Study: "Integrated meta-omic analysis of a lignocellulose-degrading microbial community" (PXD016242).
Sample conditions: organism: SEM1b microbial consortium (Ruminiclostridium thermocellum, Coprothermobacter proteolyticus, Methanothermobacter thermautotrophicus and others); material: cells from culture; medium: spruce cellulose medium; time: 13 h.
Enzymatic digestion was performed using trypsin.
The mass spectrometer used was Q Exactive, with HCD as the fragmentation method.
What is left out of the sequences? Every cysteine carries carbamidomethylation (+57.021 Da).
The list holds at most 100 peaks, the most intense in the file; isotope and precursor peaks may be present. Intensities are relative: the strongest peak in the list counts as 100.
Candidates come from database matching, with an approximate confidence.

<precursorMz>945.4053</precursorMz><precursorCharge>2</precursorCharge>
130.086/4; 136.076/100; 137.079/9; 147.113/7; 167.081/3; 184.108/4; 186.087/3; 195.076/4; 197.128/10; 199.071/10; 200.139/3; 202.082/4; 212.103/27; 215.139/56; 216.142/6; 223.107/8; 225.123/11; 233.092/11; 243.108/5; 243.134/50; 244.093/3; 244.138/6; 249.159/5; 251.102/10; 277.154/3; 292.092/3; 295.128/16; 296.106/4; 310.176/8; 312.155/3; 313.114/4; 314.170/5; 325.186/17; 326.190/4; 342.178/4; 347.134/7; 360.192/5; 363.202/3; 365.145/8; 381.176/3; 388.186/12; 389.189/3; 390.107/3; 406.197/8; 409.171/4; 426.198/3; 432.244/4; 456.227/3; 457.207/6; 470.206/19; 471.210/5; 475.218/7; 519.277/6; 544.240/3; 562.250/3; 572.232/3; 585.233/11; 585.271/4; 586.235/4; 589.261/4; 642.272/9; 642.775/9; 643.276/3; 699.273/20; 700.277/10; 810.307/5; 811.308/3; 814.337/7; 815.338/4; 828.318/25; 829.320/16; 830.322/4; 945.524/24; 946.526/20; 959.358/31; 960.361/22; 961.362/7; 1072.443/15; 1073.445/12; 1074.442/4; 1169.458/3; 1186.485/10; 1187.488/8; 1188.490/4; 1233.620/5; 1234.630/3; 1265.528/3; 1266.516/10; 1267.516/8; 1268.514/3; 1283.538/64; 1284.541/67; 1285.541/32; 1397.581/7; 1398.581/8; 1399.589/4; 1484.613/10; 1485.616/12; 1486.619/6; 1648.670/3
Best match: ELYSNPNLMENDCYK 0.99
Precursor error: -0.6 ppm
Intensity explained: 83%
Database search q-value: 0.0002
Protein: Glucose-6-phosphate isomerase (pgi, A3DBX9)
Protein positions: 238-252
Species: Acetivibrio thermocellus
Observed mass: 1888.796 Da
Annotation: 147.11 y1, 310.18 y2, 470.21 y3, 585.23 y4, 699.27 y5, 828.32 y6, 959.36 y7, 1072.44 y8, 1186.49 y9, 1283.54 y10, 642.27 y10++, 1397.58 y11, 1484.61 y12, 243.13 b2, 406.20 b3, 130.09 y1-NH3, 810.31 y6-H2O, 1169.46 y9-NH3, 1265.53 y10-H2O, 1266.52 y10-NH3, 225.12 b2-H2O, 388.19 b3-H2O, 475.22 b4-H2O, 589.26 b5-H2O, 215.14 a2, 184.11 internal NP-CO, 202.08 internal SN, 212.10 internal NP, 223.11 internal YS-CO, 233.09 internal YS-H2O, 244.09 internal EN, 249.16 internal LY-CO, 251.10 internal YS, 277.15 internal LY, 325.19 internal PNL, 347.13 internal YSN-H2O, 365.15 internal YSN, 390.11 internal NDC, 456.23 internal PNLM, 585.27 internal PNLME, 136.08 Y immonium, 137.08 Y immonium 13C, 216.14 a2 13C, 244.14 b2 13C, 326.19 internal PNL 13C, 389.19 b3-H2O 13C, 471.21 y3 13C, 586.24 y4 13C, 642.78 y10++ 13C, 643.28 y10++ 13C2, 700.28 y5 13C, 811.31 y6-H2O 13C, 829.32 y6 13C, 830.32 y6 13C2, 960.36 y7 13C, 961.36 y7 13C2, 1073.45 y8 13C, 1074.44 y8 13C2, 1187.49 y9 13C, 1188.49 y9 13C2, 1267.52 y10-NH3 13C, 1268.51 y10-NH3 13C2, 1284.54 y10 13C, 1285.54 y10 13C2, 1398.58 y11 13C, 1399.59 y11 13C2, 1485.62 y12 13C, 1486.62 y12 13C2